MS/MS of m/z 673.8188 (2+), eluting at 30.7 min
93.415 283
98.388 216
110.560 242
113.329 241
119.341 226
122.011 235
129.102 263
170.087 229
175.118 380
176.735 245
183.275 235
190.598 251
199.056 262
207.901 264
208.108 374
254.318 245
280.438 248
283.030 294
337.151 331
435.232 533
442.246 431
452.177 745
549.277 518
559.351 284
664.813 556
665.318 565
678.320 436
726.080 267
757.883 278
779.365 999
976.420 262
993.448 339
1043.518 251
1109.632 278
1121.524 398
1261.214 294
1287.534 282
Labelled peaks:
y(6) 779.365
b(4)-NH3 452.177
precursor-NH3^2 665.318
precursor-H2O^2 664.813
y(3) 435.232
y(4) 549.277
y(5) 678.320
y(9) 1121.524
y(1) 175.118
b(2)-H2O 208.108
y(8) 993.448
b(3)-NH3 337.151
y(8)-NH3 976.420
Likeliest peptide: QPQDVTENPYR
Conf.: very high
Could also be: -
Modified residues: none | Elemental formula: C57H87N17O21 | Calculated mass: 1345.6262 Da | Precursor error: -2.4 ppm | Backbone bonds with an ion: 7 of 10 | From protein: CWF19-like protein 1 (CWF19L1, A0A671YAG3) | Residues: 258-268 | Species: Sparus aurata | Observed mass: 1345.623 Da

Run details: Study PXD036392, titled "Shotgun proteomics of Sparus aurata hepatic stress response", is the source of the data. Biological source: Sparus aurata. The sample: material: liver; trial: net handling; time: 45 days. The digestion used trypsin. Instrument | Q Exactive.